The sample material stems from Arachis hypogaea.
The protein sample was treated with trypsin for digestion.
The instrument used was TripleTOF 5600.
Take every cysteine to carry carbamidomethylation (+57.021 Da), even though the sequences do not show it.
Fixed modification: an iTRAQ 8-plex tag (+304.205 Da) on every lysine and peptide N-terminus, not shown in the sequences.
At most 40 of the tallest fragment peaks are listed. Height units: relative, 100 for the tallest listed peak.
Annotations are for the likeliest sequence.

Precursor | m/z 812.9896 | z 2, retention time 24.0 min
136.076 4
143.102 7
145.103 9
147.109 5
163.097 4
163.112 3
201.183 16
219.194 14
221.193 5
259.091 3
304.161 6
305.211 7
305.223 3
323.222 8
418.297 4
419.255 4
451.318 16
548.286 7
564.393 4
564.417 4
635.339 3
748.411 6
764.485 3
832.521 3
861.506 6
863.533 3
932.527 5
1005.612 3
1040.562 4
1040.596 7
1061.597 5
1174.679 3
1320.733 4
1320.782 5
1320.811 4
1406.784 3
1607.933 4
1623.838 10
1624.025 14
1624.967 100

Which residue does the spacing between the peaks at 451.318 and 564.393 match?
Difference 113.075, in line with leucine or isoleucine (L/I) (residue mass 113.084).

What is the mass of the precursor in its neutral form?
1623.965 Da, i.e. (m/z − 1.00728) × 2.

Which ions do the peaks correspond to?
y1+ 451.318, y2+ 564.393, y4+ 764.485, b1+ 419.255, b3+ 635.339, b4+ 748.411, b5+ 861.506, b6+ 932.527, b7+ 1061.597, b8+ 1174.679, precursor+ 1624.967, cleaved tag 305.211

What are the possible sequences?
NESLIAELK (very strong)